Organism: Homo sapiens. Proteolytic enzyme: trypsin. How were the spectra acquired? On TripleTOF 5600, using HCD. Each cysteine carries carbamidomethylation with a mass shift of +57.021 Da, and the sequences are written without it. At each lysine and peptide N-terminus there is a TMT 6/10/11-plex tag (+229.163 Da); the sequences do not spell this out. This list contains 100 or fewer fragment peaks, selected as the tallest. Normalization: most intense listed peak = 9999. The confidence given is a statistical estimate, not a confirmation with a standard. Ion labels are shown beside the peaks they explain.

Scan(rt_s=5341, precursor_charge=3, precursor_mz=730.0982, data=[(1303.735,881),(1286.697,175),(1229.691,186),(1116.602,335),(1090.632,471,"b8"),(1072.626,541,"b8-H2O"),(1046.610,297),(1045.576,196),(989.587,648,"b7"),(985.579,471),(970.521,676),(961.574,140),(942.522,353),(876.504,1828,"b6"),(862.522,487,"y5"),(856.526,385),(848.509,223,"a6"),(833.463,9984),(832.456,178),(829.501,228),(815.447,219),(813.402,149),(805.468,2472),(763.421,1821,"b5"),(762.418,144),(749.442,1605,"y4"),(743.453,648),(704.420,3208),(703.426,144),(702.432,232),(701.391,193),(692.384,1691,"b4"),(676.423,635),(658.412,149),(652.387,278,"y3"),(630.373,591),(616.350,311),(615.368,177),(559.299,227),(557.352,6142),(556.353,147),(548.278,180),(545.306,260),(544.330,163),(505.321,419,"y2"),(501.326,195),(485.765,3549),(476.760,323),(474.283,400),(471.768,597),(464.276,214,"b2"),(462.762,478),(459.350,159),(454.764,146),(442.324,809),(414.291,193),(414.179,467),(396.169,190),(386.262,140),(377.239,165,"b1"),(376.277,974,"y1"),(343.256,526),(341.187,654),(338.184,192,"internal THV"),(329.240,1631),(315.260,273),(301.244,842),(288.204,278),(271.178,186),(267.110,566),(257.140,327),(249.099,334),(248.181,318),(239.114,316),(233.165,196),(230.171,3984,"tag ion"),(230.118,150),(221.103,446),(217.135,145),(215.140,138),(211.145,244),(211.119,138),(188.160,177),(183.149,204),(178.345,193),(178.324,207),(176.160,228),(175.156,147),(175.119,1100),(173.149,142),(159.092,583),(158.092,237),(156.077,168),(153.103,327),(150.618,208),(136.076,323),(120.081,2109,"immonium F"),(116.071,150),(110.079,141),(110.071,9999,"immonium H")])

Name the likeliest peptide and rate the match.
FSLDALITHVLPFEK 99%
Apparently also in the isolation window: LASELLEWIR [z=2] - y1 at 175.119, y2 at 288.204, b2 at 414.291, y3 at 474.283, b3 at 501.326, b5 at 743.453, b7 at 985.579, y8 at 1045.576, y9 at 1116.602